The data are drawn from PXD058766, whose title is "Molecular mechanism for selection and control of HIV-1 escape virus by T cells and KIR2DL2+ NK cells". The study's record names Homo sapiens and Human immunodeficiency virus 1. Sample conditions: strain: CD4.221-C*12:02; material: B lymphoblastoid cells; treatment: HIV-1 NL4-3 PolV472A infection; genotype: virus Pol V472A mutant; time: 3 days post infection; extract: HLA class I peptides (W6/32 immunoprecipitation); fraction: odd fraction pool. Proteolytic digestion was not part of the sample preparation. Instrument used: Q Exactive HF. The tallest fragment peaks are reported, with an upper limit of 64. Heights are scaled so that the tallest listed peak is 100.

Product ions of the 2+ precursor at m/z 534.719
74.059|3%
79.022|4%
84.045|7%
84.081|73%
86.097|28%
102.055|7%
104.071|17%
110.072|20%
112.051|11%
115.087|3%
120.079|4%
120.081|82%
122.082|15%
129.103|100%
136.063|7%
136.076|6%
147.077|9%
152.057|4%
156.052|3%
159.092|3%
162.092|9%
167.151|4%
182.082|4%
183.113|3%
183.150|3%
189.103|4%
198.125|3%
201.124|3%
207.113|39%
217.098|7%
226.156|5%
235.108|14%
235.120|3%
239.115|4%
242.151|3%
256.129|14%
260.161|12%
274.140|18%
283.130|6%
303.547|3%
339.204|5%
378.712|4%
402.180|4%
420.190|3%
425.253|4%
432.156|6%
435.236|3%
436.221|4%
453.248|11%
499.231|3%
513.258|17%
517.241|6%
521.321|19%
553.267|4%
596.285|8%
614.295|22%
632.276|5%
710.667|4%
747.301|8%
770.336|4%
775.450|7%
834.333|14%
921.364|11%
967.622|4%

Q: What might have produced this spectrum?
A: FSSDVTHEM[Oxidation], high

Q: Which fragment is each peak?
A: 74.059 immonium T | 84.045 immonium E-H2O | 102.055 immonium E | 110.072 immonium H | 120.081 immonium F | 207.113 a2 | 217.098 b2-H2O | 235.108 b2 | 432.156 y3 | 632.276 y5 | 747.301 y6 | 770.336 y7-CH4SO | 834.333 y7 | 921.364 y8

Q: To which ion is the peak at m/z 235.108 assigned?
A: The peak at m/z 235.108 comes from b2, that is, the first 2 residues (FS), charge 1+.

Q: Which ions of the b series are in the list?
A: b2.

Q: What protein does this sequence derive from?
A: Inositol-pentakisphosphate 2-kinase (IPPK, Q9H8X2, Homo sapiens), residues 146 to 154.

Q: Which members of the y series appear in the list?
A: y3, y5, y6, y7 and y8.